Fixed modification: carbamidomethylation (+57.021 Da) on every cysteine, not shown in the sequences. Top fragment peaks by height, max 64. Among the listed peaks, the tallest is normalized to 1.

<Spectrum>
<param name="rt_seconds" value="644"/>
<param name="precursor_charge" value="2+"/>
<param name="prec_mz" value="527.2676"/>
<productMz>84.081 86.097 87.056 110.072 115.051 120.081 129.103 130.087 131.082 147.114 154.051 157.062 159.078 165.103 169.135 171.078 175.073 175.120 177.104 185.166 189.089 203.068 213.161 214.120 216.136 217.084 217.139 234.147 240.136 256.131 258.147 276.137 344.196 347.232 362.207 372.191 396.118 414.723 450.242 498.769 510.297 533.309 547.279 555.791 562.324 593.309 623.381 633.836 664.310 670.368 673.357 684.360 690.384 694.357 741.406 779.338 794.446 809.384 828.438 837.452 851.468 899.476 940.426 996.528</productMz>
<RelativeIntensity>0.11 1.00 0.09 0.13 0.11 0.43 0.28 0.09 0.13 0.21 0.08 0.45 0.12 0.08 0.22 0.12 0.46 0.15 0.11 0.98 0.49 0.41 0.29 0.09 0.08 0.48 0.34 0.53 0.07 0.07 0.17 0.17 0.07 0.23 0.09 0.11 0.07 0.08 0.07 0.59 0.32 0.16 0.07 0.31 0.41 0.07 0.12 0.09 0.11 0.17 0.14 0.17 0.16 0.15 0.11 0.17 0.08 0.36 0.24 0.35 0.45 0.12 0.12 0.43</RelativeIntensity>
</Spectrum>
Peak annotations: y1 +K = 147.114, y2 +S = 234.147, y3 +L = 347.232, y4 +Y = 510.297, y5 +I = 623.381, y7 +GN = 794.446, y8 +G = 851.468, b2 +SD = 203.068, y1-H2O = 129.103, y1-NH3 = 130.087, y2-H2O = 216.136, a2 = 175.073, imm(K-NH3) = 84.081, imm(L/I) = 86.097, imm(N) = 87.056
Leading candidate: SDGGNIYLSK 0.99
PTMs: none
Calculated mass: 1052.5138 Da
Error: +6.5 ppm
Matched intensity: 30%
Cleavages seen: 7 of 9
Precursor neutral mass: 1052.521 Da
Stretches of unproven order: S1-D2, G4-N5
Probably mixed in: SEFQSLQSK, 2+, precursor 527.26. Ions: b2 = 217.084, y3 = 362.207, y5 = 562.324, y6 = 690.384, y7 = 837.452

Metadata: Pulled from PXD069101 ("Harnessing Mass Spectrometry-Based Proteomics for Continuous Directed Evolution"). Origin (species): Saccharomyces cerevisiae. Recorded for this sample: method: nano C18 LC, Orbitrap Fusion DDA, label-free. Protein digestion was performed with trypsin. The method of fragmentation was HCD.